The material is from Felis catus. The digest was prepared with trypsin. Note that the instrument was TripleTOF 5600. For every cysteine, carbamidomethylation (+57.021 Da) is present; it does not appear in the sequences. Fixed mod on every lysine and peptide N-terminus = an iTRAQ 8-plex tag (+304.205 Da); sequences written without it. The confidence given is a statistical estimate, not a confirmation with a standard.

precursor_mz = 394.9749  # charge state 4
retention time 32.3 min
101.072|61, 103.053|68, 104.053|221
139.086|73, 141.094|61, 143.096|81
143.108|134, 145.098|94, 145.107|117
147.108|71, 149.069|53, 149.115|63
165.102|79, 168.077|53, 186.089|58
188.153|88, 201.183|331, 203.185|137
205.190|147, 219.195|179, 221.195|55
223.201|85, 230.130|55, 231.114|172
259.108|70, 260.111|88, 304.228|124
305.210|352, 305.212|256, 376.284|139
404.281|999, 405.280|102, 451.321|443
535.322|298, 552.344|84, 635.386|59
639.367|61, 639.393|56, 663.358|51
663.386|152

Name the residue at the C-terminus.
K, that is, lysine.

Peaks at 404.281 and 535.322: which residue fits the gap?
Peak-to-peak difference 131.041; matches methionine (M), residue mass 131.040.

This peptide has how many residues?
Number of residues: 8.

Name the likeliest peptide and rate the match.
VMQFQGMK, high

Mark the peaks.
101.07 imm Q
104.05 imm M
186.09 int(QG)
305.21 whole tag
376.28 a1
404.28 b1
451.32 y1
535.32 b2
635.39 a3
639.39 y3
663.39 b3

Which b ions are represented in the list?
b1, b2 and b3.

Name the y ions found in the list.
y1 and y3.

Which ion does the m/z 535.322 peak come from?
The ion at m/z 535.322 is b2, corresponding to the first 2 residues (VM), charge 1+.

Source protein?
Legumain (LGMN, A0ABI7XKC3), residues 280 to 287.